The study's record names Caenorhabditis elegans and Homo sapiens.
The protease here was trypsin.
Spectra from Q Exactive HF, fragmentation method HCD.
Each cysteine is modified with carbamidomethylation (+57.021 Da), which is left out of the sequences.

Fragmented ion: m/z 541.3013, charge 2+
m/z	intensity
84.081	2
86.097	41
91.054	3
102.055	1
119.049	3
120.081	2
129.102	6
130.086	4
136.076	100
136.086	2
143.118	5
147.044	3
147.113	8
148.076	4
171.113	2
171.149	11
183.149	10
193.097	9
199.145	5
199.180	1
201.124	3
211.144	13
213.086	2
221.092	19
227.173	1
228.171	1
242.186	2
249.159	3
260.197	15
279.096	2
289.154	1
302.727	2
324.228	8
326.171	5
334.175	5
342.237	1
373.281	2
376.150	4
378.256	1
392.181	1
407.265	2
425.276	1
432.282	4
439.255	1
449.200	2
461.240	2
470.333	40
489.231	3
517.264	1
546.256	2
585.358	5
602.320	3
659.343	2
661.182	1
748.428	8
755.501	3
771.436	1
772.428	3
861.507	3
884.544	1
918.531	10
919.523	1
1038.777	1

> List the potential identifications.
{"YGLYDPILK": "confident"}

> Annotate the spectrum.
{"84.081": "K-NH3 immonium", "86.097": "L/I immonium", "129.102": "y1-H2O", "130.086": "y1-NH3", "136.076": "Y immonium", "143.118": "internal-GL-CO", "147.113": "y1", "171.113": "internal-GL", "183.149": "internal-PI-CO", "193.097": "a2", "199.180": "internal-IL-CO", "211.144": "internal-PI", "213.086": "internal-DP", "221.092": "b2", "227.173": "internal-IL", "242.186": "y2-H2O", "260.197": "y2", "279.096": "internal-YD", "324.228": "internal-PIL", "326.171": "internal-DPI", "334.175": "b3", "373.281": "y3", "376.150": "internal-YDP", "392.181": "internal-LYD", "439.255": "internal-DPIL", "449.200": "internal-GLYD", "470.333": "y4", "489.231": "internal-LYDP", "585.358": "y5", "748.428": "y6", "861.507": "y7", "918.531": "y8"}

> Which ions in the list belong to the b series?
b2 and b3.

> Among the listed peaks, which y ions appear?
y1, y2, y3, y4, y5, y6, y7 and y8.